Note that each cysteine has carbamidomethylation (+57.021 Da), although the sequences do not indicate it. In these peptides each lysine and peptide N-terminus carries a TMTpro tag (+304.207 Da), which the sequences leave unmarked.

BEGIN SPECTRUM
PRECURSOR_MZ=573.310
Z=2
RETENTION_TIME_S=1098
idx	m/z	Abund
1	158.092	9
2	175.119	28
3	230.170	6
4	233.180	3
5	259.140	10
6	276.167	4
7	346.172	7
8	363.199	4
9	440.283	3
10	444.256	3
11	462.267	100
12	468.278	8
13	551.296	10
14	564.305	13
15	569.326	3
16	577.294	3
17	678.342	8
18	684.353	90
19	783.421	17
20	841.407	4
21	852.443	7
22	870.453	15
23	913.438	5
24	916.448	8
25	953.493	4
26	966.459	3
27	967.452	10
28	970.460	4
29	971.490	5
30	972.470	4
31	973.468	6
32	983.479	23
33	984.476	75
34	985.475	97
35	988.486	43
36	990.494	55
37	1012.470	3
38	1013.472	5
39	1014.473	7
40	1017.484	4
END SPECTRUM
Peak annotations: 175.119 is y1 +R | 276.167 is y2 +T | 363.199 is y3 +S | 462.267 is y4 +V | 577.294 is y5 +D | 678.342 is y6 +T | 468.278 is b1 +Y | 569.326 is b2 +T | 684.353 is b3 +D | 783.421 is b4 +V | 870.453 is b5 +S | 158.092 is y1-NH3 | 259.140 is y2-NH3 | 346.172 is y3-NH3 | 444.256 is y4-H2O | 852.443 is b5-H2O | 953.493 is b6-H2O | 440.283 is a1 | 564.305 is parent-H2O²⁺
Proposed peptides:
- YTDVSTR (99%)
Modifications: only the fixed ones | Calculated monoisotopic mass: 1144.6049 Da | Share of listed intensity explained: 47% | Bond coverage: 6 of 6 | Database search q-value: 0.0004 | Measured neutral mass: 1144.605 Da | Order not fixed by the main ion series: none

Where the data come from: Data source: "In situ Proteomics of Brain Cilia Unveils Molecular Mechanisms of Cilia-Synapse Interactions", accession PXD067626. Sample organism: Mus musculus. The sample: extract: streptavidin-enriched biotinylated proteins; fraction: fraction 2. The proteins had been digested by trypsin. The fragments were produced by HCD.